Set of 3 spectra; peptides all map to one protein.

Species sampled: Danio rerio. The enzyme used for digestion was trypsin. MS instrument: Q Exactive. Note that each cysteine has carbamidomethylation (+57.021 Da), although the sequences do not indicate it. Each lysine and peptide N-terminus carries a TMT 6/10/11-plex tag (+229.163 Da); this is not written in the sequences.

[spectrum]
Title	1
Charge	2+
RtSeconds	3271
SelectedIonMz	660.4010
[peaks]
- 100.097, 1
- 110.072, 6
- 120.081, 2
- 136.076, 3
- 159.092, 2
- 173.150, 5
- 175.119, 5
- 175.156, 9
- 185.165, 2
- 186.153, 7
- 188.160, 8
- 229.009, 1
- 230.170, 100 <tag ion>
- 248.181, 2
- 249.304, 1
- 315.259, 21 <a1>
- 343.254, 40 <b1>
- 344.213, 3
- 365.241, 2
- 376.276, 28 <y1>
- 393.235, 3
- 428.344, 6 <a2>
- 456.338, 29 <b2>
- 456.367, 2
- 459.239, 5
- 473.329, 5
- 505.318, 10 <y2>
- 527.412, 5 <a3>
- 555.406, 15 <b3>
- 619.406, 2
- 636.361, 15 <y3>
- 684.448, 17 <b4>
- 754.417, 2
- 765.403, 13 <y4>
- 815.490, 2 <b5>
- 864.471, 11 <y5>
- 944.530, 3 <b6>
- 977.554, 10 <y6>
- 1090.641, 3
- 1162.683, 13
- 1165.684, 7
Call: LLVEMEK
Estimated probability: 99%

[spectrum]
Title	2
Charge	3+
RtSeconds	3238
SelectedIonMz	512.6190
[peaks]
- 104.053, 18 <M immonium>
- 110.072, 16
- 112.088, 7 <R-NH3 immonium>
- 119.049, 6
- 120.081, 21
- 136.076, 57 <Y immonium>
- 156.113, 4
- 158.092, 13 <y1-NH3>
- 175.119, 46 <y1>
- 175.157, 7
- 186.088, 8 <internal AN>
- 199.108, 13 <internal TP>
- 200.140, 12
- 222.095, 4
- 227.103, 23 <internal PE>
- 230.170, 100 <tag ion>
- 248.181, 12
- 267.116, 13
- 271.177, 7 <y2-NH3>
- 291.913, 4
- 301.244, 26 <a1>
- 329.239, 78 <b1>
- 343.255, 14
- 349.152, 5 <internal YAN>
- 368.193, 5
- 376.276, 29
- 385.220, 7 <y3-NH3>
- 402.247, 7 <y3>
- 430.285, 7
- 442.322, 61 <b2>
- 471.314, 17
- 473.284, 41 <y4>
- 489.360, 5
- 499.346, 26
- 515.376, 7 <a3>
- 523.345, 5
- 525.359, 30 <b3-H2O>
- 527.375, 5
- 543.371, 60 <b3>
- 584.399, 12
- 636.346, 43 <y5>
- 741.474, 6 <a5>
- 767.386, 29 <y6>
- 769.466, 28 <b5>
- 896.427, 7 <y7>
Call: VLTPEMYANLR
Estimated probability: 99%

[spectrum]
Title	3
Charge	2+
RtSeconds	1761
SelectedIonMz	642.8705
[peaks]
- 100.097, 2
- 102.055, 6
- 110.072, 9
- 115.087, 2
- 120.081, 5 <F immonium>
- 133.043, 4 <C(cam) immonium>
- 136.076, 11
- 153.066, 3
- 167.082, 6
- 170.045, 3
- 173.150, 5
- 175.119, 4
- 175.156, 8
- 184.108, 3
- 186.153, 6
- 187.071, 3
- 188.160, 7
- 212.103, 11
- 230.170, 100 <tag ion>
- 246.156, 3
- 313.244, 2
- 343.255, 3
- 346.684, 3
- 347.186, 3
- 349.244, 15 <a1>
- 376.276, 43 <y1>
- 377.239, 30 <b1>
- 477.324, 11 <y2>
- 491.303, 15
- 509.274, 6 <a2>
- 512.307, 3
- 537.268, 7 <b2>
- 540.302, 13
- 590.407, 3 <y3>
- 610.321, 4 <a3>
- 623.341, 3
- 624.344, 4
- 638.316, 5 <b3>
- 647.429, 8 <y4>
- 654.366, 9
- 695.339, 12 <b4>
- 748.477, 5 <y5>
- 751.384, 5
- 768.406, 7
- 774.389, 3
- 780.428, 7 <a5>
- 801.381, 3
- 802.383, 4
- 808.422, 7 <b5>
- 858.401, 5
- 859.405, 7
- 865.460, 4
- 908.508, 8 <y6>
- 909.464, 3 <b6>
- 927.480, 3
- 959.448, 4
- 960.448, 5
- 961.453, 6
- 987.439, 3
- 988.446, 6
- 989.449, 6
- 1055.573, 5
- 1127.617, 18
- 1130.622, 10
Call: FCTGLTK
Estimated probability: 99%
Probable co-eluting peptide: FYTCGEAPNYDK, 3+, precursor 641.65. Ions: 491.303: y2, 540.302: b2, 654.366: y3, 768.406: y4, 801.381: b4, 858.401: b5, 865.460: y5, 987.439: b6

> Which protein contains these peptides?
creatine kinase (ckbb, Q8AY63).

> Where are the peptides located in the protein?
VLTPEMYANLR (33-43), FCTGLTK (253-259), LLVEMEK (359-365).

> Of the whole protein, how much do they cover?
They account for 25 of the protein's 381 residues (7%).